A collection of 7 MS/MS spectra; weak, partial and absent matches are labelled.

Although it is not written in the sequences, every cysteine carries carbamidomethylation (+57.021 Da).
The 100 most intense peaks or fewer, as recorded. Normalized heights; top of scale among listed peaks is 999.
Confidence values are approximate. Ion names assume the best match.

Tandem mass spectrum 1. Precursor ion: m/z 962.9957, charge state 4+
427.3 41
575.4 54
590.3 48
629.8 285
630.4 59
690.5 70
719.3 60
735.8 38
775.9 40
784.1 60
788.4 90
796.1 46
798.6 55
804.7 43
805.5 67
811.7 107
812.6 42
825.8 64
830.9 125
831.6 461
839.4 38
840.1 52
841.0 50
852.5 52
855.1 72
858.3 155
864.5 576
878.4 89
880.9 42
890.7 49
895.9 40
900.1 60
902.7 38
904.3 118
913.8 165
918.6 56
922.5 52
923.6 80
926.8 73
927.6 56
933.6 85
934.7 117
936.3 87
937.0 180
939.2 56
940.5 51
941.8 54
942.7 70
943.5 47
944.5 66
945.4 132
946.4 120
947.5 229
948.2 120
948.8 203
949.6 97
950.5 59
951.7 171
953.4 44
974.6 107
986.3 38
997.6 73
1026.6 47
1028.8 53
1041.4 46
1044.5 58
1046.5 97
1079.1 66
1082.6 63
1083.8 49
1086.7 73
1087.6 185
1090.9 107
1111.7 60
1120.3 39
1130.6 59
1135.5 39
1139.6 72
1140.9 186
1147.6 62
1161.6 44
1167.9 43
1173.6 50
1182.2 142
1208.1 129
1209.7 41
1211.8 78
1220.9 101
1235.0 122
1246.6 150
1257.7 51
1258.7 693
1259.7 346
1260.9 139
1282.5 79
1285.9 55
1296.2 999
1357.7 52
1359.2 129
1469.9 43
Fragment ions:
m/z 590.3: y5
m/z 719.3: y6 +E
m/z 947.5: y8 +DL
m/z 1046.5: y9 +V
m/z 1161.6: y10 +D
m/z 1258.7: y11 +P
m/z 629.8: y11 2+
m/z 1357.7: y12 +V
m/z 913.8: b9
m/z 788.4: b23 3+
m/z 1246.6: b24 2+ +E
m/z 864.5: b25 3+ +V
m/z 1235.0: y23 2+ or b35 3+
m/z 1259.7: y11 isotope
Proposed sequence: VKGDVDVTVPKLEGELKGPSVDVEVPDVDLECPDAK selected as M+1
Estimated probability: 0.98

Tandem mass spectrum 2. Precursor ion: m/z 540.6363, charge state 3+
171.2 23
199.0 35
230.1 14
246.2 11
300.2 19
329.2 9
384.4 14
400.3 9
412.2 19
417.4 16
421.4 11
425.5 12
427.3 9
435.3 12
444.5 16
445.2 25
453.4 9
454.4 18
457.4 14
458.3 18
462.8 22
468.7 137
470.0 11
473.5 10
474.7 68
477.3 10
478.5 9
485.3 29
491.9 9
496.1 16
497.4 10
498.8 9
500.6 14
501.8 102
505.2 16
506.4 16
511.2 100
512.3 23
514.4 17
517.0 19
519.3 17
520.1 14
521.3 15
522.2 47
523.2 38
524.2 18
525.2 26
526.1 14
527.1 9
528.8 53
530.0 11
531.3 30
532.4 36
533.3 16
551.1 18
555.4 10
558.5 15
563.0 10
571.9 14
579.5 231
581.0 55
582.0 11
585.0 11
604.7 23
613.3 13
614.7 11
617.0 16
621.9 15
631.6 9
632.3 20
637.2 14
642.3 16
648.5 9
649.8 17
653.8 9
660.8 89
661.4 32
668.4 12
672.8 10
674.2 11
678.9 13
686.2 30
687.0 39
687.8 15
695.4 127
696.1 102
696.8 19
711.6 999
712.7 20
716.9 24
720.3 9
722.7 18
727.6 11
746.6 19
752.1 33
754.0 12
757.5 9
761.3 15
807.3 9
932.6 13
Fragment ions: none made
Proposed sequence: unidentified

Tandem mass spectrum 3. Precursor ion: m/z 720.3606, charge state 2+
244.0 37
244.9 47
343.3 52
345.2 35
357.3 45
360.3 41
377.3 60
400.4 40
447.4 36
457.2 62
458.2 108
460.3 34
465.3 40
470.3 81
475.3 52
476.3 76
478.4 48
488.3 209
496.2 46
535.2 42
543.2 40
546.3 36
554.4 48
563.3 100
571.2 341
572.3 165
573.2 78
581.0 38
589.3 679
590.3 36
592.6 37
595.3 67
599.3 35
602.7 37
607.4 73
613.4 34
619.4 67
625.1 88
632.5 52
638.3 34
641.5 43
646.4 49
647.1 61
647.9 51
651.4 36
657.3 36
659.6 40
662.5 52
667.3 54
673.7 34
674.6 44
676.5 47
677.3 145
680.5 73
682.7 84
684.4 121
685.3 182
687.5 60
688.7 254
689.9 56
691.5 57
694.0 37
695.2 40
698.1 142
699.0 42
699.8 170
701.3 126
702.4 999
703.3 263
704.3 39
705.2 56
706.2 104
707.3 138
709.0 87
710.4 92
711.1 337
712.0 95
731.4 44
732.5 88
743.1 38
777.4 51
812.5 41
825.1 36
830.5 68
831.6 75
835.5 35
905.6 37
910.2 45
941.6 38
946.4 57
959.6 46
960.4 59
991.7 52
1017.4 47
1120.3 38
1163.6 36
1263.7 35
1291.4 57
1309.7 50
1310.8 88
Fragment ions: none made
Proposed sequence: none found

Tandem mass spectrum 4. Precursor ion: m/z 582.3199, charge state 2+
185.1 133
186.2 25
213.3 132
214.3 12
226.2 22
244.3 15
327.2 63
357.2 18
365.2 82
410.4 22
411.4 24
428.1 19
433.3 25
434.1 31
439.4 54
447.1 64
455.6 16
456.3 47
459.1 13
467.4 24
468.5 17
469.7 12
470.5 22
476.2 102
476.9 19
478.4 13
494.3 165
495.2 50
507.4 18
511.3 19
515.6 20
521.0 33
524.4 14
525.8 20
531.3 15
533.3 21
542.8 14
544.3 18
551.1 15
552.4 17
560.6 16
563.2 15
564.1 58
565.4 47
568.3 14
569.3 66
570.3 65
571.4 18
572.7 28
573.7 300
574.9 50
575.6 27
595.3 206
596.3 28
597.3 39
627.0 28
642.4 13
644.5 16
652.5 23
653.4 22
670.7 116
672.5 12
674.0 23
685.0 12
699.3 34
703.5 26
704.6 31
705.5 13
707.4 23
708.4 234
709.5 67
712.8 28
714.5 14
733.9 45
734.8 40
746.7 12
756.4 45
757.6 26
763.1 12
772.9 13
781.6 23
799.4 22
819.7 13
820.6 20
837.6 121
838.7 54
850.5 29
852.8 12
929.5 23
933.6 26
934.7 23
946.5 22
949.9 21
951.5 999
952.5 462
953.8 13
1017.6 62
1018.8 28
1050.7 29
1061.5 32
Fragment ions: none made
Proposed sequence: unidentified

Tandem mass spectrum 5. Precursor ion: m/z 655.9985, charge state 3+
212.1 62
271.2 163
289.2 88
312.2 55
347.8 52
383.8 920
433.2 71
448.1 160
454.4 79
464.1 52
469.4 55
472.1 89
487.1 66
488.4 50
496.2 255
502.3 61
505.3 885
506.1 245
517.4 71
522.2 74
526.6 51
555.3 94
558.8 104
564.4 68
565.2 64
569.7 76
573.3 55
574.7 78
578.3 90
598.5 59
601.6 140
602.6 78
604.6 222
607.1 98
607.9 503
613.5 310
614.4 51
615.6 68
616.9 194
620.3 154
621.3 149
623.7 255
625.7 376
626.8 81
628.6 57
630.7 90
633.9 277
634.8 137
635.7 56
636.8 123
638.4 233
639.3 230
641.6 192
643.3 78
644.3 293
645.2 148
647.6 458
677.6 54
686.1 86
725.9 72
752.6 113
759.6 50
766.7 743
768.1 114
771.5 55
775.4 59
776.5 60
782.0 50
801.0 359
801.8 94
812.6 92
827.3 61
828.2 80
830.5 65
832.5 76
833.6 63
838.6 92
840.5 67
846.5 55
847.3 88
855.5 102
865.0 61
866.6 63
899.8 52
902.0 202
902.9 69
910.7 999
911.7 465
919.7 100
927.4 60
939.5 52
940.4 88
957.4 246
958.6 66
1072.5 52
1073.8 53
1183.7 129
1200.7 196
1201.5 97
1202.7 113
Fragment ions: none made
Proposed sequence: unknown

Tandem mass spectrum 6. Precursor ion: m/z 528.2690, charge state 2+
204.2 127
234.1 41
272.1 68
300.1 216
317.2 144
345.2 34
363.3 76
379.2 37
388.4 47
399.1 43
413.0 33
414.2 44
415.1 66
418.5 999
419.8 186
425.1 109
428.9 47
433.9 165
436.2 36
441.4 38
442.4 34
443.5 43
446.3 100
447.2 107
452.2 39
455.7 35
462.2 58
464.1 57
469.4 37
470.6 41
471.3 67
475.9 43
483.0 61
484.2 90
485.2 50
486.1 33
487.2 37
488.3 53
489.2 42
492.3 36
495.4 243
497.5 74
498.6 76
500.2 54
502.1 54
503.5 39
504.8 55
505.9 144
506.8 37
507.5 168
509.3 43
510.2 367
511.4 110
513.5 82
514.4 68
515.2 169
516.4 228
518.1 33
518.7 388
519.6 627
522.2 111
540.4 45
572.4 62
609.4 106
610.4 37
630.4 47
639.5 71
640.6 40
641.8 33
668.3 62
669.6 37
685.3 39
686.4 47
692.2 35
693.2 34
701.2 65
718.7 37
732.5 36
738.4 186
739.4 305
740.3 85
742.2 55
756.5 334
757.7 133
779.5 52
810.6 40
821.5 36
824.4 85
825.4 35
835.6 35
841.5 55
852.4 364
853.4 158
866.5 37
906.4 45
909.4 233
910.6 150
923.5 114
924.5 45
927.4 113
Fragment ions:
m/z 204.2: y2 +GK
m/z 317.2: y3 +L
m/z 572.4: y6 +PSA
m/z 756.5: y8 +PS
m/z 300.1: b2 +(-17.03)-CR
m/z 484.2: b4 +PS
m/z 668.3: b6 +PS
m/z 739.4: b7 +A
m/z 852.4: b8 +L
m/z 909.4: b9 +G
m/z 738.4: y8-H2O
m/z 379.2: b3-H2O
m/z 272.1: a2
m/z 519.6: precursor-H2O 2+
m/z 740.3: b7 isotope
m/z 757.7: y8 isotope
m/z 853.4: b8 isotope
Proposed sequence: (-17.03)-CRPSPSALGK
Estimated probability: 0.98

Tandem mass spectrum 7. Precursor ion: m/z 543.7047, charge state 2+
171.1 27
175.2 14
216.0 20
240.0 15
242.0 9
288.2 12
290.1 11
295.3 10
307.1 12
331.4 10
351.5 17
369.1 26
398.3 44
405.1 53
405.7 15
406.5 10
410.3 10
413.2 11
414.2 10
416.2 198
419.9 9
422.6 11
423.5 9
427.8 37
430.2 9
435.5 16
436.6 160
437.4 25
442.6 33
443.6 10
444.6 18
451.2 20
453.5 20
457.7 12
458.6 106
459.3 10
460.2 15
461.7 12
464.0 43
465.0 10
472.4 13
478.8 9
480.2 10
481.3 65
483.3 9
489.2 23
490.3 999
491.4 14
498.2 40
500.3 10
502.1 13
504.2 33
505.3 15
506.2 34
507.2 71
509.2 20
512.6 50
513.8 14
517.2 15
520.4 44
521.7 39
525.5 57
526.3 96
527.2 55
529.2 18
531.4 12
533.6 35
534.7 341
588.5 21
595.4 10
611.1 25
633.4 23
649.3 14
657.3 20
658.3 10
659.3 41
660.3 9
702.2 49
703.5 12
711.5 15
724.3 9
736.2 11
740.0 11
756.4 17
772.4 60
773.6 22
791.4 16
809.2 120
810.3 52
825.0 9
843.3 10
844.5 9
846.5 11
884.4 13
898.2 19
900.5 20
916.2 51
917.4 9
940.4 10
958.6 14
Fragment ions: none made
Proposed sequence: no confident match

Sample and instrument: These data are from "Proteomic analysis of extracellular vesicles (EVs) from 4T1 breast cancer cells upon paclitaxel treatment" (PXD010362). Taxonomy: Mus musculus. EVs isolated from conditioned EV-depleted medium by sequential ultracentrifugation; 17 µg protein digested in solution, StageTip desalted; nano-RP LC (Ultimate 3000) coupled to LTQ Orbitrap Elite, LC-MS/MS. Source instrument: LTQ Orbitrap Elite. Fragments were measured at unit resolution, so match them within 0.5 m/z.